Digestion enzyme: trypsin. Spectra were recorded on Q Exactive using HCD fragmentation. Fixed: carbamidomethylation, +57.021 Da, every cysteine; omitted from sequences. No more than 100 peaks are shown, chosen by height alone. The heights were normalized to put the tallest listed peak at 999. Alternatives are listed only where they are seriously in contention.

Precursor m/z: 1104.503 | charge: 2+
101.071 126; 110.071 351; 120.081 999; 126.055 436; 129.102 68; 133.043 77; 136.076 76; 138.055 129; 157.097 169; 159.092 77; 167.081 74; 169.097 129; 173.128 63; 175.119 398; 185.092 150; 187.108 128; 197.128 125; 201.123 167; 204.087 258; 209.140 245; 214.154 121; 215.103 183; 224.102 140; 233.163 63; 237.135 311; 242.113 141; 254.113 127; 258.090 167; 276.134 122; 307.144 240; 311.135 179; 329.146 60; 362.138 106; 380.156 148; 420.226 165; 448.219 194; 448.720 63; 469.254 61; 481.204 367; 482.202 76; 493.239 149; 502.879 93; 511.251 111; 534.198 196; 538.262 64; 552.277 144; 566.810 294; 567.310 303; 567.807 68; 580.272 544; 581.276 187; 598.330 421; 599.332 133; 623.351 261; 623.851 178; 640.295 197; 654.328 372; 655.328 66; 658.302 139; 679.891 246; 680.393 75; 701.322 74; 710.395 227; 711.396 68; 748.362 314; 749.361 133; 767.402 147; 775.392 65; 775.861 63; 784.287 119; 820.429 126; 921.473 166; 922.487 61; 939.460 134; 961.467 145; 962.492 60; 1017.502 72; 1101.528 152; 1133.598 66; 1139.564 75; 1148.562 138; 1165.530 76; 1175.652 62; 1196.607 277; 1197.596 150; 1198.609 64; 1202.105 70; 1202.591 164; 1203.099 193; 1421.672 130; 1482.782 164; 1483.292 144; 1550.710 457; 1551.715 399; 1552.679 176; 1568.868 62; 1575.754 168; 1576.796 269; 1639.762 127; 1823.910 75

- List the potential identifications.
  - SGPSSLEPCFESYISFLCK (confidence 0.98)

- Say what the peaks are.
  - y2 +CK, 307.144
- y3 +L, 420.226
- y5 +SF, 654.328
- y6 +I, 767.402
- y8 +SY, 1017.502
- y12, 1550.710
- y12++, 775.861
- b3 +SGP, 242.113
- b4 +S, 329.146
- b7 +SLE, 658.302
- y1-H2O, 129.102
- b3-H2O, 224.102
- b4-H2O, 311.135
- b6-H2O, 511.251
- b7-H2O, 640.295
- EPCF internal, 534.198
- imm(F), 120.081
- imm(C(cam)), 133.043
- imm(Y), 136.076
- y5 13C, 655.328
- y12 13C, 1551.715

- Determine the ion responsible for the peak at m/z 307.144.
  The peak at m/z 307.144 is y2: the last 2 residues (CK), charge 1+.